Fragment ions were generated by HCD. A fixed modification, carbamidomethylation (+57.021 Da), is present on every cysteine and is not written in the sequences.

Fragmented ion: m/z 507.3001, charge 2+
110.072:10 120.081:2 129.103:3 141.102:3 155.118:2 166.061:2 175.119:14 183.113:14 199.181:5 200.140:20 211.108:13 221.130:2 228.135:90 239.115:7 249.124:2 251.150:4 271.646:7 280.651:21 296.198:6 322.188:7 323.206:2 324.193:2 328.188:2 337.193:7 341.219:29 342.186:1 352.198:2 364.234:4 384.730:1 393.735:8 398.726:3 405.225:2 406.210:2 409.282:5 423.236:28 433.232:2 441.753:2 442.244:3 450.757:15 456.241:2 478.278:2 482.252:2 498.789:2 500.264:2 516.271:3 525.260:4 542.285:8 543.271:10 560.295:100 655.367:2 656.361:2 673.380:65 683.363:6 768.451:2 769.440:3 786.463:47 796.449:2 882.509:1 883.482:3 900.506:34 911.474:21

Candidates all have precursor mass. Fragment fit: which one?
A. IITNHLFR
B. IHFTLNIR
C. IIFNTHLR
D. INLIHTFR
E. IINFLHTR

The answer is INLIHTFR, option D. Matched b and y fragment ions: 4 for A, 4 for B, 3 for C, 13 for D and 6 for E.

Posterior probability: 0.99
Fragment annotation:
* 560.295 = y4
* 228.135 = b2
* 673.380 = y5
* 786.463 = y6
* 900.506 = y7
* 341.219 = b3
* 423.236 = y3
* 280.651 = y4(2+)
* 200.140 = a2
* 450.757 = y7(2+)
* 175.119 = y1
* 211.108 = b2-17
* 110.072 = imm. H
* 543.271 = y4-17
* 542.285 = y4-18
* 393.735 = y6(2+)
* 337.193 = y5(2+)
* 322.188 = y2
* 271.646 = y4-18(2+)
* 239.115 = internal HT
* 251.150 = internal IH
* 364.234 = internal LIH
* 442.244 = y7-17(2+)
* 883.482 = y7-17
* 769.440 = y6-17
* 655.367 = y5-18
* 406.210 = y3-17
* 323.206 = b3-18
* 221.130 = internal TF-28
* 324.193 = b3-17
* 441.753 = y7-18(2+)
* 768.451 = y6-18
* 328.188 = y5-18(2+)
* 352.198 = internal IHT
* 120.081 = imm. F
* 249.124 = internal TF
* 478.278 = internal NLIH
* 498.789 = p-17(2+)
* 405.225 = y3-18
* 384.730 = y6-18(2+)